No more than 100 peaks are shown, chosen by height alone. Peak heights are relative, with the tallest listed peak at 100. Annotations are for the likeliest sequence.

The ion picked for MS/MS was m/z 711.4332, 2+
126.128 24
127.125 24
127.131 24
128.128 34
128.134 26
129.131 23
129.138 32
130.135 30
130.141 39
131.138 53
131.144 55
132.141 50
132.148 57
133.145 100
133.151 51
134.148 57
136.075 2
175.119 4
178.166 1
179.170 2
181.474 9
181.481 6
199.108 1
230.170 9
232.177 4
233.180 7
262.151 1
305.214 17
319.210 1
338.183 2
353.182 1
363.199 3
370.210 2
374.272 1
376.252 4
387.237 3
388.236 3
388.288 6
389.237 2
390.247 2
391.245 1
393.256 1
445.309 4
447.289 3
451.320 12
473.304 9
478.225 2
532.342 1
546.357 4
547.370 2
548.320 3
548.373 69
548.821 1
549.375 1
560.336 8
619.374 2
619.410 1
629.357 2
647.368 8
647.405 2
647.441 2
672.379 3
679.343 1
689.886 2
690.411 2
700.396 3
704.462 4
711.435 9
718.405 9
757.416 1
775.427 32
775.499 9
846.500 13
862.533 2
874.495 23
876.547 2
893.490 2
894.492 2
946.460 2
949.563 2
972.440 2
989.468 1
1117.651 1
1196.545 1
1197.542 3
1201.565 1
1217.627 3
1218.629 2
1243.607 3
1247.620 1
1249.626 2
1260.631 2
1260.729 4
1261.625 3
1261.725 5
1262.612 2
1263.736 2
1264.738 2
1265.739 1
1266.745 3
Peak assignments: 451.320 (y1); 548.373 (y2); 647.441 (y3); 704.462 (y4); 775.499 (y5); 862.533 (y6); 949.563 (y7); 473.304 (b2); 560.336 (b3); 647.368 (b4); 718.405 (b5); 775.427 (b6); 874.495 (b7); 629.357 (b4-H2O); 700.396 (b5-H2O); 757.416 (b6-H2O); 374.272 (a1); 445.309 (a2); 532.342 (a3); 619.374 (a4); 690.411 (a5); 846.500 (a7); 711.435 (parent++); 305.214 (cleaved tag); 126.128 (reporter ion); 127.125 (reporter ion); 127.131 (reporter ion); 128.128 (reporter ion); 128.134 (reporter ion); 129.131 (reporter ion); 129.138 (reporter ion); 130.135 (reporter ion); 130.141 (reporter ion); 131.138 (reporter ion); 131.144 (reporter ion); 132.141 (reporter ion); 132.148 (reporter ion); 133.145 (reporter ion); 133.151 (reporter ion); 134.148 (reporter ion); 549.375 (y2 isotope)
Sequence: (tmtpro)-PASSAGVPK(tmtpro)
Confidence in the match: 0.99
Next best: none close
Mods: a TMTpro tag on the N-terminus and a TMTpro tag on K9
Elemental formula: C51[13C]14H110N12[15N]4O18
Theoretical neutral mass: 1420.8535 Da
Error: -1.2 ppm
Explained intensity: 86%
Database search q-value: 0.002
Observed mass: 1420.852 Da

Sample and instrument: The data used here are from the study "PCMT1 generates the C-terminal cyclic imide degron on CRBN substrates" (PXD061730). Species listed for the study: Homo sapiens and Mus musculus. Sample details: run type: fraction series; material: hippocampus; tmt channels: wild type and Crbn knockout mice (4 each); fraction: 14. Peptides were produced with trypsin as the protease. How were the spectra acquired? On Orbitrap Eclipse, using HCD.